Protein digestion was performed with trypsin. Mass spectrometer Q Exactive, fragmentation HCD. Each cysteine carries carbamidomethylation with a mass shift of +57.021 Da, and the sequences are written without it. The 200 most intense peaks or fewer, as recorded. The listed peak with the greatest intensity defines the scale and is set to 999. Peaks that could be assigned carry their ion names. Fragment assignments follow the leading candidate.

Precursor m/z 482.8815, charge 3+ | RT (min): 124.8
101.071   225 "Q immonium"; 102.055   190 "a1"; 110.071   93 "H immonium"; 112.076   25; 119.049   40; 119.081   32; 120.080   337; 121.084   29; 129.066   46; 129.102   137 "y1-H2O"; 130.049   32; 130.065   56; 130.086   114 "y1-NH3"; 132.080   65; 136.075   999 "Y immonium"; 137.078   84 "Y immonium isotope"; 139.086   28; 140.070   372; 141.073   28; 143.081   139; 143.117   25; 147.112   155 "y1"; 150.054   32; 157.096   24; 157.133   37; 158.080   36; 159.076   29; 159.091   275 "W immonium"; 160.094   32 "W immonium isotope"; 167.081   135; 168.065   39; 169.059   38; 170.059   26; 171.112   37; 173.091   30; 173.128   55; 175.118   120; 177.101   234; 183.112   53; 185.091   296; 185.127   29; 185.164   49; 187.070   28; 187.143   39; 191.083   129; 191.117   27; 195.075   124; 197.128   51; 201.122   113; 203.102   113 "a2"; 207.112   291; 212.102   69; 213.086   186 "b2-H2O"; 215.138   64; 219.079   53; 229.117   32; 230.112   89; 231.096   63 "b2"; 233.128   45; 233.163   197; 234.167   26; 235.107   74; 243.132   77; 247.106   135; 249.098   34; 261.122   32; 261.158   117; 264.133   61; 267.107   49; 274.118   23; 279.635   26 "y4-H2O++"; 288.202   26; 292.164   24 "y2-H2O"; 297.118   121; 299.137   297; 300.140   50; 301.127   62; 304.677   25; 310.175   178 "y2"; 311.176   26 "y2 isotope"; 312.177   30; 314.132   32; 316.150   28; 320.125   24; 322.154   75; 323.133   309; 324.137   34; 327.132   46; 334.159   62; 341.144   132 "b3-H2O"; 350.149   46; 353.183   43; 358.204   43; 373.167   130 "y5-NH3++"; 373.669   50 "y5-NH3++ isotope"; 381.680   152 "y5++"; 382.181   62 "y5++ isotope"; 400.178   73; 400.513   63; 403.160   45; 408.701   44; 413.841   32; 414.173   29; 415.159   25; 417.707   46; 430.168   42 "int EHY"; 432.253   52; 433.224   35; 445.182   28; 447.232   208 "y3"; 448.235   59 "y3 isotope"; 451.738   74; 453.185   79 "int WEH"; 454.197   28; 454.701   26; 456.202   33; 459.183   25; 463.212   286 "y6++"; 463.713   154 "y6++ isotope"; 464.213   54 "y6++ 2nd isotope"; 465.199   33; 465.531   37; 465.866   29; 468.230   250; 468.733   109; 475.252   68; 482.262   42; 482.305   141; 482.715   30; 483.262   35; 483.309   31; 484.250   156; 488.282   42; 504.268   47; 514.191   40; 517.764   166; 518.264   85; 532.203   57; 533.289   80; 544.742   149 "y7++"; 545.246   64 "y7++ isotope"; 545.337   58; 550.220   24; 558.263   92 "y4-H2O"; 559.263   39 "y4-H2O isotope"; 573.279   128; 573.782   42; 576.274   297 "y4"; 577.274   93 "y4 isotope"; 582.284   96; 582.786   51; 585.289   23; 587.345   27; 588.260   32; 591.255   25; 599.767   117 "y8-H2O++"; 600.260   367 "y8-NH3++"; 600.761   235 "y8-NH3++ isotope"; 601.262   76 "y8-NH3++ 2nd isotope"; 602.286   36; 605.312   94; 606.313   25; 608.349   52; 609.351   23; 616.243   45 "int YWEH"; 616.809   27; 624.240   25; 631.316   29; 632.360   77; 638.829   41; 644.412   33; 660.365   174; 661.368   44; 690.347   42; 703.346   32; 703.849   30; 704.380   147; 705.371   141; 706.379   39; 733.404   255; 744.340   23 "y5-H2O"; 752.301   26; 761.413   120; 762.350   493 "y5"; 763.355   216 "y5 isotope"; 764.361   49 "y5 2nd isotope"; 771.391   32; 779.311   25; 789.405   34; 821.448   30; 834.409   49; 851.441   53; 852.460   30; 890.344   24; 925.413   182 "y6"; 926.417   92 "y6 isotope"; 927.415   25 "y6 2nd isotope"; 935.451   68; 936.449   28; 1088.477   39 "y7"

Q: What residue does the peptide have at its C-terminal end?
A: The residue is lysine (K).

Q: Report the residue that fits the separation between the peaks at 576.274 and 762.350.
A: Observed difference: 186.076. Matching residue: tryptophan (W). Residue mass: 186.079.

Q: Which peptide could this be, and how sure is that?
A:
1. ETQYYWEHYK, 0.99

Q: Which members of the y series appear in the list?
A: y1, y2, y3, y4, y5, y6 and y7.

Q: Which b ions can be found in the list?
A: b2.

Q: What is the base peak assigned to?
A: The ion at m/z 136.075 is Y immonium, corresponding to the immonium ion of tyrosine.

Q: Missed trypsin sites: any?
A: It has none.